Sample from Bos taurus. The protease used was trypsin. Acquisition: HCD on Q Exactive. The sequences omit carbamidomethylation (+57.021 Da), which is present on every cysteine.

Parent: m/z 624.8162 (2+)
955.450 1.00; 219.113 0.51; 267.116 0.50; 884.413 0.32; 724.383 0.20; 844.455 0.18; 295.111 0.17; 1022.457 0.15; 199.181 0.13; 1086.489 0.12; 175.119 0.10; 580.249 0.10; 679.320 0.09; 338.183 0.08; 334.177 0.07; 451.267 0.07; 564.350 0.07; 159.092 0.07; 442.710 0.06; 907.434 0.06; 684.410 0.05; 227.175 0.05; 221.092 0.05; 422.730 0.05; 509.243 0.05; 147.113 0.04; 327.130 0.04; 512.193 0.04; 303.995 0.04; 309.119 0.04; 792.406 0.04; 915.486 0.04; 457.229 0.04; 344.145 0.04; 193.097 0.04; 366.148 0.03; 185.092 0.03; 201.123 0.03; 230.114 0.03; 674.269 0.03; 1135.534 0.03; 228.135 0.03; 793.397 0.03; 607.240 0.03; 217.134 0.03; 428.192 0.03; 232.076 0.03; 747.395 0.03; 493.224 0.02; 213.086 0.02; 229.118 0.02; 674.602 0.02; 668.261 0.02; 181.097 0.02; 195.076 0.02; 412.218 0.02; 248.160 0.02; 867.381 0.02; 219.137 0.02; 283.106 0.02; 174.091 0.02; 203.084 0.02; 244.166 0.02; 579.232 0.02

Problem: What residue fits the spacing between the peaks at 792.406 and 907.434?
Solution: That is a gap of 115.028, so it matches aspartate (D) (residue mass 115.027).

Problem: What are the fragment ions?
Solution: {"y1 +R": 175.12, "y4 +CAS": 493.22, "y5 +S": 580.25, "y6 +V": 679.32, "y7 +L": 792.41, "y8 +D": 907.43, "y9 +D": 1022.46, "y10 +L": 1135.53, "b2 +LL": 227.18, "b4 +DD": 457.23, "a2": 199.18}

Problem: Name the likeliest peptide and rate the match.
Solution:
1. LLDDLVSCASR, probability 99%
Likely interfering peptide: YMACCLLYR (2+, m/z 625.28): b2 295.11, y2 338.18, b3 366.15, y3 451.27, y4 564.35, y5 724.38, y6 884.41, y7 955.45, y8 1086.49